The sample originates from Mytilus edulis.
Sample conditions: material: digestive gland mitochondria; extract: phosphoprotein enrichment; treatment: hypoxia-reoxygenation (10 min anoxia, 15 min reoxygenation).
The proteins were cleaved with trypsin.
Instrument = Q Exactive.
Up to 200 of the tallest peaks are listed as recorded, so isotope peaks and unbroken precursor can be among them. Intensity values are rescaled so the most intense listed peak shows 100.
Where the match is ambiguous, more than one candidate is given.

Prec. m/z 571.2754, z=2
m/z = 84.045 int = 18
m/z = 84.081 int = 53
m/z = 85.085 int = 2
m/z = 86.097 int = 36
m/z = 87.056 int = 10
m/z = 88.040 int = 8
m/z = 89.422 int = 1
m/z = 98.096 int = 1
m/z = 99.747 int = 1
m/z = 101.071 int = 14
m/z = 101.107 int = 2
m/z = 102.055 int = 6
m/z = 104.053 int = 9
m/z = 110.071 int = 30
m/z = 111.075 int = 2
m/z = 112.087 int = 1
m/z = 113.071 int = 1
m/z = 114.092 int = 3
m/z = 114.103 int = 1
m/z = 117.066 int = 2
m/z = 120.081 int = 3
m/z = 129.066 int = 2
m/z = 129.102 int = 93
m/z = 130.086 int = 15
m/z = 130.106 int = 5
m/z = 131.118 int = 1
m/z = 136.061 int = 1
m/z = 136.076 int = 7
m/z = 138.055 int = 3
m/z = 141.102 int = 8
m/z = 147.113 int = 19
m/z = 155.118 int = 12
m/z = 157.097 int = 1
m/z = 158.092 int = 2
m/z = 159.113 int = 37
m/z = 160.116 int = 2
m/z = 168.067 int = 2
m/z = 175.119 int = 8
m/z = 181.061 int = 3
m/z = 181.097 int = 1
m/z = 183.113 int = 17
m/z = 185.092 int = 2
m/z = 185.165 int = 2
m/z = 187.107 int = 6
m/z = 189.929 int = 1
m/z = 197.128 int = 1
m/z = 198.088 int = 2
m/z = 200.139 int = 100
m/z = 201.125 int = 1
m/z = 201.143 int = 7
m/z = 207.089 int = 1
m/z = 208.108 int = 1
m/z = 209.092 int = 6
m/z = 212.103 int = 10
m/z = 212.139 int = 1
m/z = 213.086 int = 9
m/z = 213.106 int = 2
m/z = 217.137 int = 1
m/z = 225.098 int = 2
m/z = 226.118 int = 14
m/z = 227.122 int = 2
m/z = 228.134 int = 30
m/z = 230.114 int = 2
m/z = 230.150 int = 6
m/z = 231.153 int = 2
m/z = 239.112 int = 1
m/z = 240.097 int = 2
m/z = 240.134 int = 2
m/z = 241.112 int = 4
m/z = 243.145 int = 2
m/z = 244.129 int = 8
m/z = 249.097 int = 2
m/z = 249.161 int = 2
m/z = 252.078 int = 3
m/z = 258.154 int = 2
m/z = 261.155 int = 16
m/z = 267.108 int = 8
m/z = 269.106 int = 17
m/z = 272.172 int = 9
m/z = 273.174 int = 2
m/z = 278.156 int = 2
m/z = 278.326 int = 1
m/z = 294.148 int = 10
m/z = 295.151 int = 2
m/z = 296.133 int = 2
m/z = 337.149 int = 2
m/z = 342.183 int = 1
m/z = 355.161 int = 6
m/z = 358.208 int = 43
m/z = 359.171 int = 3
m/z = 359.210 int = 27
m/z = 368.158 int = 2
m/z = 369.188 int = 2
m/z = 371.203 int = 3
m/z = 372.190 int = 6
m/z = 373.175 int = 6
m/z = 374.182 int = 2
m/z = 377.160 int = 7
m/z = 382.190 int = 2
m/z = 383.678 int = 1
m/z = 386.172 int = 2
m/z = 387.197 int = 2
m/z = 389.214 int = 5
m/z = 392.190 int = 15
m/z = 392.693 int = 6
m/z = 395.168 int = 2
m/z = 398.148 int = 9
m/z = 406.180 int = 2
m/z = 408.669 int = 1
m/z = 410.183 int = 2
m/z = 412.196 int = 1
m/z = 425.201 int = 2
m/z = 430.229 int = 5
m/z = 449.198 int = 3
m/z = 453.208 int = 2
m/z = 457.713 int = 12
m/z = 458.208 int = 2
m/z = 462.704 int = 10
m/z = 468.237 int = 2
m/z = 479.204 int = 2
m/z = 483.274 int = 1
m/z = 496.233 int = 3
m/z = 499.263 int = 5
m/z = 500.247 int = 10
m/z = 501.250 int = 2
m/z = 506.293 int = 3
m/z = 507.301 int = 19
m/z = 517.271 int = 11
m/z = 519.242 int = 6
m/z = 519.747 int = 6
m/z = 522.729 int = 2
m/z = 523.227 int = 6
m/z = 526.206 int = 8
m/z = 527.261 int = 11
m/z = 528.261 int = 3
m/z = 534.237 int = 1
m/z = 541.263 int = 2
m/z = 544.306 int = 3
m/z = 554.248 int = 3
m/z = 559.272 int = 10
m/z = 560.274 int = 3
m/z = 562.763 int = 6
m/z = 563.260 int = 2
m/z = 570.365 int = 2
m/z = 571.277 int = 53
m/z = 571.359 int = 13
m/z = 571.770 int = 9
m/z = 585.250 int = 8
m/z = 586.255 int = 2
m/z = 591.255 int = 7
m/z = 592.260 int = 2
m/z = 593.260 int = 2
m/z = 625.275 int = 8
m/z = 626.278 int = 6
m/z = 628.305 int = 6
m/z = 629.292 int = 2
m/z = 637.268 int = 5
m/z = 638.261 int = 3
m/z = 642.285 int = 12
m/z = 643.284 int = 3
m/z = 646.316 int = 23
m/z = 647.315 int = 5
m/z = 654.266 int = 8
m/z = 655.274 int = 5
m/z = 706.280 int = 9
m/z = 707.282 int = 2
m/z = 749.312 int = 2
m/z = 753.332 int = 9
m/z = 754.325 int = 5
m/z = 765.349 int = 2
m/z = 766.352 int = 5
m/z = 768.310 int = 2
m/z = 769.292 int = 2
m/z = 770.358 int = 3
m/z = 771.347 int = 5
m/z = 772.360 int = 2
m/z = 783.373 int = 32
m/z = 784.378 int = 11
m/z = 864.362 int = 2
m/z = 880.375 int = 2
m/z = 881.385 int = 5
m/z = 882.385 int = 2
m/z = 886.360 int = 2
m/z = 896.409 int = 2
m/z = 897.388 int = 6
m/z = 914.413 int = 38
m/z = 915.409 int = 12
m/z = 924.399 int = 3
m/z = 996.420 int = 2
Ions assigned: 147.113 -> y1; 261.155 -> y2; 389.214 -> y3; 517.271 -> y4; 646.316 -> y5; 783.373 -> y6; 392.190 -> y6²⁺; 914.413 -> y7; 457.713 -> y7²⁺; 228.134 -> b2; 359.171 -> b3; 496.233 -> b4; 625.275 -> b5; 753.332 -> b6; 881.385 -> b7; 129.102 -> y1-H2O; 130.086 -> y1-NH3; 243.145 -> y2-H2O; 244.129 -> y2-NH3; 371.203 -> y3-H2O; 372.190 -> y3-NH3; 499.263 -> y4-H2O; 500.247 -> y4-NH3; 628.305 -> y5-H2O; 629.292 -> y5-NH3; 766.352 -> y6-NH3; 383.678 -> y6-NH3²⁺; 896.409 -> y7-H2O; 897.388 -> y7-NH3; 449.198 -> y7-NH3²⁺; 479.204 -> b4-NH3; 864.362 -> b7-NH3; 87.056 -> a1; 200.139 -> a2; 468.237 -> a4; 562.763 -> precursor-NH3²⁺; 571.277 -> precursor²⁺; 239.112 -> int. HE-CO; 241.112 -> int. MH-CO; 249.097 -> int. HE-H2O; 267.108 -> int. HE; 269.106 -> int. MH; 382.190 -> int. IMH; 395.168 -> int. HEQ; 398.148 -> int. MHE; 523.227 -> int. HEQQ; 526.206 -> int. MHEQ; 84.045 -> E-H2O immonium; 84.081 -> K-NH3 immonium; 86.097 -> L/I immonium; 101.071 -> Q immonium; 101.107 -> K immonium; 102.055 -> E immonium; 104.053 -> M immonium; 110.071 -> H immonium; 85.085 -> K-NH3 immonium+i; 111.075 -> H immonium+i; 130.106 -> y1-H2O+i; 201.143 -> a2+i; 392.693 -> y6²⁺+i; 501.250 -> y4-NH3+i; 563.260 -> precursor-NH3²⁺+i; 626.278 -> b5+i; 647.315 -> y5+i; 784.378 -> y6+i; 882.385 -> b7+i; 915.409 -> y7+i
Proposed peptide: NIMHEQQNK 99%
Mods: none
Formula: C46H76N16O16S
Calculated mass: 1140.5346 Da
Error: +1.4 ppm
Share of listed intensity explained: 60%
Cleavages seen: 7 of 8
From protein: SCRIB (MEDL_5101, A0A8S3Q6B9)
Protein positions: 988-996
Species: Mytilus edulis
Order not fixed by the main ion series: N1-I2